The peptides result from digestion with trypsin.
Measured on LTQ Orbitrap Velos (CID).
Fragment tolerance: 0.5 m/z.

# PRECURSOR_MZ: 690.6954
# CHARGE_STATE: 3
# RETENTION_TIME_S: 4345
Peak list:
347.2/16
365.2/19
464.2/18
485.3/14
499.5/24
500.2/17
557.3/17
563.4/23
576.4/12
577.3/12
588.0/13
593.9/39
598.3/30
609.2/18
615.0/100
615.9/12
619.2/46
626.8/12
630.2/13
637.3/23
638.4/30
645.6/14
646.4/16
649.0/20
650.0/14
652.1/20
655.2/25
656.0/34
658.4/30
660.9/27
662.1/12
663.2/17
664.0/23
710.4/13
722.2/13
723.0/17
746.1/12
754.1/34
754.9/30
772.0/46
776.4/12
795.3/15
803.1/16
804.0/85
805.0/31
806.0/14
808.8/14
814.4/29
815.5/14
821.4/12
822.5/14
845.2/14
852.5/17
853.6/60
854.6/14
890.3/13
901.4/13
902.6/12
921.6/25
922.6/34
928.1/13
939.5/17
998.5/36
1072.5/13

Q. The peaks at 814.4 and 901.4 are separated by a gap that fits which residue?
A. The residue mass of serine (S) is 87.0, which matches the gap of 87.0.

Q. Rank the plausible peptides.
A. NLHVVFTM(ox)NPSSEGLK(+4)DR(+6)
Probability correct: 99%

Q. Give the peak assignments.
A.
ion	m/z
y5	598.3
y7	814.4
y8	901.4
y9	998.5
y11^2	630.2
y13^2	754.1
y14^2	804.0
y15^2	853.6
y16^3	615.0
b3	365.2
b4	464.2
b5	563.4
b9	1072.5
b3-H2O	347.2
b6 or y6-NH3	710.4
y7 M+1	815.5

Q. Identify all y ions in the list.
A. y5, y7, y8, y9, y11, y13, y14, y15 and y16.

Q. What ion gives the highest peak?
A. m/z 615.0 corresponds to y16^3, i.e. the last 16 residues (HVVFTMNPSSEGLKDR), charge 3+.

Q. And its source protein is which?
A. Cytoplasmic dynein 1 heavy chain 1 (DYNC1H1, Q14204), residues 3061 to 3078.